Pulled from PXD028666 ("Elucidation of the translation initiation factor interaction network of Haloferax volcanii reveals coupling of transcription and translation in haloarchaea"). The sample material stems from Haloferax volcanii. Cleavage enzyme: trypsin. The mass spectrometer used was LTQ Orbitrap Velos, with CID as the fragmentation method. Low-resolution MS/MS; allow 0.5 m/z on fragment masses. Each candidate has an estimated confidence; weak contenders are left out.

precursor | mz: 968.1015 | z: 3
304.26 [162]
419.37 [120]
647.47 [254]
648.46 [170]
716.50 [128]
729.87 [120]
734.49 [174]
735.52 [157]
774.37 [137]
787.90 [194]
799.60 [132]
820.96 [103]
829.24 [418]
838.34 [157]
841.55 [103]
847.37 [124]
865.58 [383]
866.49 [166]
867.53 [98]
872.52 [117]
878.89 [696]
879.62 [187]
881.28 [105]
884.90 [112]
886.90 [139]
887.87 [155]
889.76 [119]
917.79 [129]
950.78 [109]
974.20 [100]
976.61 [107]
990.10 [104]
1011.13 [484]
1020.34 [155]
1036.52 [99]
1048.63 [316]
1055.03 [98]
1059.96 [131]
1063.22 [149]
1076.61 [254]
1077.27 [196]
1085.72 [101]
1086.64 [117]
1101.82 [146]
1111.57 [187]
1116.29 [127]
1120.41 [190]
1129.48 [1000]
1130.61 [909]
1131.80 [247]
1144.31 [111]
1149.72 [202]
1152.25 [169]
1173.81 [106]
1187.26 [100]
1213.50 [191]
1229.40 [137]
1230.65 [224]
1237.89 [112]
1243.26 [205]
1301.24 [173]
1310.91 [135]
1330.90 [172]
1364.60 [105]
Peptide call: SVDDAEAEAIRDSDVTVYTMSDIDER
Confidence: strong, 90%
Theoretical neutral mass: 2901.2822 Da
Error: +0.2 ppm
Bond coverage: 9 of 25
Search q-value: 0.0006
Protein match: Arginase (rocF, A0A558GEV3)
Location: 177-202
Species: Haloferax volcanii
Measured neutral mass: 2901.283 Da
Assignments: {"y2": 304.26, "y3": 419.37, "y5": 647.47, "y6-H2O": 716.50, "y6": 734.49, "b16-H2O^2+": 829.24, "b16^2+": 838.34, "y7": 865.58, "y7 isotope": 866.49, "b17-H2O^2+ or b17-NH3^2+": 878.89, "b17^2+": 887.87, "y9-H2O": 1111.57, "y9": 1129.48, "y23^2+": 1301.24, "b25^2+": 1364.60}